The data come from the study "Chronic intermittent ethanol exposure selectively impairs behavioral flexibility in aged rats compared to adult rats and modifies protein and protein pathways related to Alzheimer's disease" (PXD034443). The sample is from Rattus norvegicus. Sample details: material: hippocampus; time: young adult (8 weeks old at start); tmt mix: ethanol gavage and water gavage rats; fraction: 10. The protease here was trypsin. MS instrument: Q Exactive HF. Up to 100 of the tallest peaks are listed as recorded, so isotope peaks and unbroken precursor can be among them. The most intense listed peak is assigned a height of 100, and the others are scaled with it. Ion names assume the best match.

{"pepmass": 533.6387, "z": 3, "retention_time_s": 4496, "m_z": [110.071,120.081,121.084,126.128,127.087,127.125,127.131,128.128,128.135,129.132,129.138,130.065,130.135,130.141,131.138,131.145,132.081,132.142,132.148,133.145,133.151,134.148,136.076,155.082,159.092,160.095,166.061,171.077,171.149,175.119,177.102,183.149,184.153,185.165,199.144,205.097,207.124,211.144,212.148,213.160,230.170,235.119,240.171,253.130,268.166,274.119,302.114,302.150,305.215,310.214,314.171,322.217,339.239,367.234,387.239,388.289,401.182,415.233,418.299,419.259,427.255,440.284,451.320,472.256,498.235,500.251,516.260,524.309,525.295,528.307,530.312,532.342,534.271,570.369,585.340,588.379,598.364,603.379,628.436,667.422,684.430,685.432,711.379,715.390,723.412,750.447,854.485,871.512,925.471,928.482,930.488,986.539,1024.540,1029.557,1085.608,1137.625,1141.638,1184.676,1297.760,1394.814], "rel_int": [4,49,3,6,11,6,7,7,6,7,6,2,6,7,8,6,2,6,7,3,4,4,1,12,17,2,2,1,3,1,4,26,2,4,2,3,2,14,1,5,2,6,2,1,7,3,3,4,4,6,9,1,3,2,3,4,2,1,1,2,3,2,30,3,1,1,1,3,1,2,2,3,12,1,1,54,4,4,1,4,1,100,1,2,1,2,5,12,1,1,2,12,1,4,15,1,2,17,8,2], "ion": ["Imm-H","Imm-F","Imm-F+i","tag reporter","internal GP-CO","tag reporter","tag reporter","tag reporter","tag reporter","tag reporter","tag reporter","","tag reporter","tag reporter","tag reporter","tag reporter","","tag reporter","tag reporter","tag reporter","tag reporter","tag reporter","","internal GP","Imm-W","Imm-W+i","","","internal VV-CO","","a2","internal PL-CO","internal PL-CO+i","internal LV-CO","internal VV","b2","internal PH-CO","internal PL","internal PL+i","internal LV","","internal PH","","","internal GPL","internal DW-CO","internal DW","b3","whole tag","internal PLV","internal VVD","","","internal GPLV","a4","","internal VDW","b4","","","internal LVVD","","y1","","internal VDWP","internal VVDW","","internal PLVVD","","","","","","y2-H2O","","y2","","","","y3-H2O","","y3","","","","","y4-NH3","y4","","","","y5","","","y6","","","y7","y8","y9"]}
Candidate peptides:
#1 FGPLVVDWPHK(+304.21) (prob. 99%)
PTMs: a TMTpro tag on K11 | Molecular formula: C72[13C]7H116N16[15N]2O17 | Calculated monoisotopic mass: 1597.8941 Da | Observed mass: 1597.894 Da | Residues whose order the peaks leave open: F1-G2